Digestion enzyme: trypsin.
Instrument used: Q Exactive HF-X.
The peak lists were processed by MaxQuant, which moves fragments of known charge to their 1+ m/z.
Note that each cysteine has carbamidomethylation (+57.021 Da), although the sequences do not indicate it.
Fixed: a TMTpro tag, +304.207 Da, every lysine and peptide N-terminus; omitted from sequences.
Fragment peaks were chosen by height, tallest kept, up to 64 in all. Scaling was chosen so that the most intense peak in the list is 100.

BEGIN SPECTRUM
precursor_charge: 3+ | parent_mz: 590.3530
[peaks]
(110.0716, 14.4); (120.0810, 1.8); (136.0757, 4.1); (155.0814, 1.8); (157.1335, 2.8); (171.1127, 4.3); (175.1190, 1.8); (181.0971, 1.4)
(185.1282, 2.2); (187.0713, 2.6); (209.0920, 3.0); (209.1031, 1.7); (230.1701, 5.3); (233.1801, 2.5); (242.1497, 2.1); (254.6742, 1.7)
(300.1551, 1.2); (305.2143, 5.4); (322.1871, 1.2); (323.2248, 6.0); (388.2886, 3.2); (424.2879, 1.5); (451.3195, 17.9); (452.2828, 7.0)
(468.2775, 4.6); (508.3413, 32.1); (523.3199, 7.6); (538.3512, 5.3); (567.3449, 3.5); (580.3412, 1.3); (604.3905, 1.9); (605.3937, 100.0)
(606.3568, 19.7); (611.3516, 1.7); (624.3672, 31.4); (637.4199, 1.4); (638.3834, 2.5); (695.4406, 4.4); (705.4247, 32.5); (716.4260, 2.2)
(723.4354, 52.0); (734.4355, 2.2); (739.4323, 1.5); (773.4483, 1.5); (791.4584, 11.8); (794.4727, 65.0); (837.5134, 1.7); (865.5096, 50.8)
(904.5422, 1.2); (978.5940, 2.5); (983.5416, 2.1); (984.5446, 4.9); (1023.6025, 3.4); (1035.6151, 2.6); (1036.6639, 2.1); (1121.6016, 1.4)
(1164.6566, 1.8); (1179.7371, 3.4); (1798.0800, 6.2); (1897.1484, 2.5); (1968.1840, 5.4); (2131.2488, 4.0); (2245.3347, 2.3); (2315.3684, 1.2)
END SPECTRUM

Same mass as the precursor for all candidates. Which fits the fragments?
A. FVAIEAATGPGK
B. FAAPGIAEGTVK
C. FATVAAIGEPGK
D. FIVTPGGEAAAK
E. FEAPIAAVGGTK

C; FATVAAIGEPGK.

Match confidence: confident
Interpreted peaks:
F immonium 120.0810
int(PG) 155.0814
int(AI-CO) 157.1335
int(VA) 171.1127
int(AI) 185.1282
int(GE) 187.0713
int(VAA) 242.1497
y2 2+ 254.6742
int(IGE) 300.1551
intact tag 305.2143
a1 424.2879
y1 451.3195
b1 452.2828
y2 508.3413
b2 523.3199
y3 605.3937
b3-H2O 606.3568
b3 624.3672
a4 695.4406
b4-H2O 705.4247
y4-H2O 716.4260
b4 723.4354
y4 734.4355
y5-H2O 773.4483
y5 791.4584
b5 794.4727
a6 837.5134
b6 865.5096
y6 904.5422
b7 978.5940
b8 1035.6151
b9 1164.6566